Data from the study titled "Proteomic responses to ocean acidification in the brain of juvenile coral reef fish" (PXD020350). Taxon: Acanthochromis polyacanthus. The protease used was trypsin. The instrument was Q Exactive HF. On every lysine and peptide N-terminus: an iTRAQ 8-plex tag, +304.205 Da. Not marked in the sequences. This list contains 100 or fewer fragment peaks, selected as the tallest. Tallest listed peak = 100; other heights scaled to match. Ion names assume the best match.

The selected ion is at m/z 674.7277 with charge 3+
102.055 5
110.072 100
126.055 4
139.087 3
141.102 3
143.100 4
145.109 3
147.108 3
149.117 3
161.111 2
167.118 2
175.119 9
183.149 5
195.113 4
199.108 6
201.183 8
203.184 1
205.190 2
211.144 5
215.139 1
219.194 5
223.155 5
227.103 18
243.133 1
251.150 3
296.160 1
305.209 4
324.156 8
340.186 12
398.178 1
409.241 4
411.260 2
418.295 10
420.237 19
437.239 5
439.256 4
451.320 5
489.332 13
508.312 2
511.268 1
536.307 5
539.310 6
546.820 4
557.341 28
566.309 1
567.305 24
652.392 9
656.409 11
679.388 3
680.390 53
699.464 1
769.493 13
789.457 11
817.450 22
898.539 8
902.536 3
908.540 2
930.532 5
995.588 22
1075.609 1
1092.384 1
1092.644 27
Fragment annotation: 175.119 is y1, 557.341 is y5, 656.409 is y6, 769.493 is y7, 898.539 is y8, 995.588 is y9, 1092.644 is y10, 546.820 is y10^2, 420.237 is b1, 567.305 is b2, 680.390 is b3, 817.450 is b4, 930.532 is b5, 1075.609 is y10-NH3, 539.310 is a2, 652.392 is a3, 789.457 is a4, 902.536 is a5, 167.118 is int. PP-CO, 183.149 is int. LP-CO, 195.113 is int. PP, 199.108 is int. PE-CO, 211.144 is int. LP, 215.139 is int. TL, 223.155 is int. LH-CO, 227.103 is int. PE, 243.133 is int. EI, 251.150 is int. LH, 324.156 is int. PPE, 340.186 is int. PEI, 437.239 is int. LPPE, 439.256 is int. PEIV, 536.307 is int. PPEIV, 102.055 is immonium E, 110.072 is immonium H
Likeliest peptide: DFLHLPPEIVPATLR [0.99]
Formula: C88[13C]7H152N23[15N]O24 | Monoisotopic mass: 2021.1617 Da | Precursor mass error: -0.2 ppm | Explained intensity: 83% | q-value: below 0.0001 | Protein match: Ribosomal protein S10 (A0A3Q1EUW5) | Protein positions: 81-95 | Neutral mass: 2021.161 Da | Stretches of unproven order: P11-L14